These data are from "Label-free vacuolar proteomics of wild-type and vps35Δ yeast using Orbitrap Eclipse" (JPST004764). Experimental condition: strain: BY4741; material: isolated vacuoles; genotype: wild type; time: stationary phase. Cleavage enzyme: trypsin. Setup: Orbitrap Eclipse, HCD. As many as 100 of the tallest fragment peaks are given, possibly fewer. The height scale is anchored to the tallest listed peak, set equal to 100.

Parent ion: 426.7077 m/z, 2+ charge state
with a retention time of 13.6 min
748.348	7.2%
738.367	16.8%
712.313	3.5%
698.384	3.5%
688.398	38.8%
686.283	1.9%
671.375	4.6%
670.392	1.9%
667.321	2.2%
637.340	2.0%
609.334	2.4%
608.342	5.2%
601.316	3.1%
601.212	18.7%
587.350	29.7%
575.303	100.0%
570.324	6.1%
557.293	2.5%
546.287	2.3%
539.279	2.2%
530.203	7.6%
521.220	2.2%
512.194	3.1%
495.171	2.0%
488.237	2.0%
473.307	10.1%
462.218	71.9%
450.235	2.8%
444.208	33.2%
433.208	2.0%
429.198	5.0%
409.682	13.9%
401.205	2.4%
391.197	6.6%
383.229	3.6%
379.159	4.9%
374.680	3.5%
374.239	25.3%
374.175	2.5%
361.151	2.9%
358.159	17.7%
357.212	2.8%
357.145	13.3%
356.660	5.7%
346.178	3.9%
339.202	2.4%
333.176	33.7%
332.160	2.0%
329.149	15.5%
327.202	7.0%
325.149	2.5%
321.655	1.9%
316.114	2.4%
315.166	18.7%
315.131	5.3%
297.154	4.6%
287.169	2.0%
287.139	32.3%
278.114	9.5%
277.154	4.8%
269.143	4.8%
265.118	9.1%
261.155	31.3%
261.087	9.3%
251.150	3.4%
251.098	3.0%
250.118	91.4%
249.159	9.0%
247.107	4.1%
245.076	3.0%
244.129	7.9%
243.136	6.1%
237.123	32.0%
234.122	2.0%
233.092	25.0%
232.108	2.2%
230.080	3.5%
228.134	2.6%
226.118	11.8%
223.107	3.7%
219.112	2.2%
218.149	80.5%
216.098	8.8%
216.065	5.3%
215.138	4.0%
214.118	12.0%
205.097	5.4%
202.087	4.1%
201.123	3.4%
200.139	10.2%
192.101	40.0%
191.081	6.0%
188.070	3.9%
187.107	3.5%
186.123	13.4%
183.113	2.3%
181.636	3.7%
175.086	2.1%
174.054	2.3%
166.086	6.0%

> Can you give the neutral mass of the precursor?
851.401 Da, obtained as 2 × (m/z − 1.00728).

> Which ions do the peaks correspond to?
m/z 200.14: y2-H2O
m/z 201.12: y2-NH3
m/z 218.15: y2
m/z 245.08: ED internal
m/z 249.16: YL-CO internal
m/z 250.12: a2
m/z 261.09: b2-NH3
m/z 277.15: YL internal
m/z 278.11: b2
m/z 315.17: y3-H2O
m/z 316.11: EDA internal
m/z 333.18: y3
m/z 358.16: LED internal
m/z 374.18: b3-NH3
m/z 391.20: b3
m/z 429.20: LEDA internal
m/z 444.21: y4-H2O
m/z 462.22: y4
m/z 521.22: YLED internal
m/z 557.29: y5-H2O
m/z 575.30: y5
m/z 738.37: y6

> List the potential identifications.
NYLEDAK (0.98)